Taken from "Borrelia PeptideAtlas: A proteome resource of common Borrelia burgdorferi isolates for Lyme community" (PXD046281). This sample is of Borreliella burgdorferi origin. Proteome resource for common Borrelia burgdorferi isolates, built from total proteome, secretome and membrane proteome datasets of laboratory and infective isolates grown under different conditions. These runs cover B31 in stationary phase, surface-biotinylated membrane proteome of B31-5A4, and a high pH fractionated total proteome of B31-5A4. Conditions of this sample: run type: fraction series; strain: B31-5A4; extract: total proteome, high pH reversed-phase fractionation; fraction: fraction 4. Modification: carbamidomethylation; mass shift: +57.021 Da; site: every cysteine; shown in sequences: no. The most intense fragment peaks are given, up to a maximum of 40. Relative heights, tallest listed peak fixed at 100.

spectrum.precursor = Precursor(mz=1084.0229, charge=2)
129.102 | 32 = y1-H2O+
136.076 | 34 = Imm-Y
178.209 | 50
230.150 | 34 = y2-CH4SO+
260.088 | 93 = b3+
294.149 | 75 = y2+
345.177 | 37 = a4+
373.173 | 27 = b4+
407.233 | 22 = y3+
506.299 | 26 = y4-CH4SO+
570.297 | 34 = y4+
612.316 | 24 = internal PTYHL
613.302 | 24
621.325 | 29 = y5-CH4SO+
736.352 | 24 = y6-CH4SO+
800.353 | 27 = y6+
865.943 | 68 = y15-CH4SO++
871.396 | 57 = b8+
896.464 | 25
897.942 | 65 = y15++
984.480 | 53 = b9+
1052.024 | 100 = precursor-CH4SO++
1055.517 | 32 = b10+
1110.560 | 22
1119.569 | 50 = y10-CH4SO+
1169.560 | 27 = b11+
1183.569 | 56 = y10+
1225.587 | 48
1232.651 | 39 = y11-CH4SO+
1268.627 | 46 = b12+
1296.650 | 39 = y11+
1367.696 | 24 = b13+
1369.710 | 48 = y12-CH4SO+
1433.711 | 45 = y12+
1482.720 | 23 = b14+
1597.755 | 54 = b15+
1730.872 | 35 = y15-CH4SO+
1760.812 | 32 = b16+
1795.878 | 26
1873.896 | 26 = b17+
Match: SDGLPTYHLANVVDDYLM[+15.9949]K
Conf.: firm, 99%
Modifications: oxidation on M18; Bonds covered: 13 of 18; Precursor neutral mass: 2166.031 Da